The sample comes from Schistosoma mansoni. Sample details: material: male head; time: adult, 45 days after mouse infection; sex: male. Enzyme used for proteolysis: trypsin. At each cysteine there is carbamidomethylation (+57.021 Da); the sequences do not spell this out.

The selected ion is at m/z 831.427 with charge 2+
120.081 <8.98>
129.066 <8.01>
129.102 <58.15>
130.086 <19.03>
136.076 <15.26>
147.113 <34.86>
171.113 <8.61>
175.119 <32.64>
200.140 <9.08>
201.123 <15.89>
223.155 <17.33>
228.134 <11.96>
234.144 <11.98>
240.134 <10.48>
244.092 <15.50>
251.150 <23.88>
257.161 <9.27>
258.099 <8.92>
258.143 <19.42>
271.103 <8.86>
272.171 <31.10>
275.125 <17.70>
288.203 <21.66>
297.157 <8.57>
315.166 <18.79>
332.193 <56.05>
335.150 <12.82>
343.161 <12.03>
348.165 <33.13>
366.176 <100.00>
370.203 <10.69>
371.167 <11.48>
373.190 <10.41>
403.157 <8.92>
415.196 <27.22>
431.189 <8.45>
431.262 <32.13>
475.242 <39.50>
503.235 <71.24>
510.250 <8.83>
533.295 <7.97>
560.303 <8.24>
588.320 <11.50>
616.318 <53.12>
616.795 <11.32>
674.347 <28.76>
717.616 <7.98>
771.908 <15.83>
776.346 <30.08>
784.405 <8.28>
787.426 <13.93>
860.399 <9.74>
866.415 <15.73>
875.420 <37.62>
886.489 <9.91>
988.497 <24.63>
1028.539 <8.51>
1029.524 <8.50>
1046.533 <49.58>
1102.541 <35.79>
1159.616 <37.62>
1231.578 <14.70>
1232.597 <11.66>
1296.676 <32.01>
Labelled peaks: b3 = 366.18 | b4 = 503.24 | y1-H2O = 129.10 | y3 = 332.19 | b5 = 616.32 | y9 = 1046.53 | a4 = 475.24 | b7 = 875.42 | y10 = 1159.62 | b9 = 1102.54 | y1 = 147.11 | b3-H2O = 348.17 | y4 = 431.26 | y11 = 1296.68 | b6 = 776.35 | y6 = 674.35 | b8 = 988.50 | int(LH) = 251.15 | y2-NH3 = 258.14 | y1-NH3 = 130.09 | y3-NH3 = 315.17 | int(HH) = 275.13 | int(LH-CO) = 223.16 | a2 = 201.12 | int(NE) = 244.09 | b10 = 1231.58 | y7 = 787.43 | int(NEV) = 343.16 | int(IN) = 228.13 | a5 = 588.32 | int(ICV) = 373.19 | y8 = 886.49 | y2-H2O = 257.16 | int(IN-CO) = 200.14 | int(HICV) = 510.25 | y5 = 560.30
Assignment: DLHHICVINEVGQK
Confidence in the match: 99%
PTMs: only the fixed ones
Chemical formula: C71H116N22O22S
Calculated mass: 1660.8355 Da
Share of listed intensity explained: 74%
Cleavages seen: 10 of 13
Precursor neutral mass: 1660.839 Da
Order taken from the database: D1-H3, G12-Q13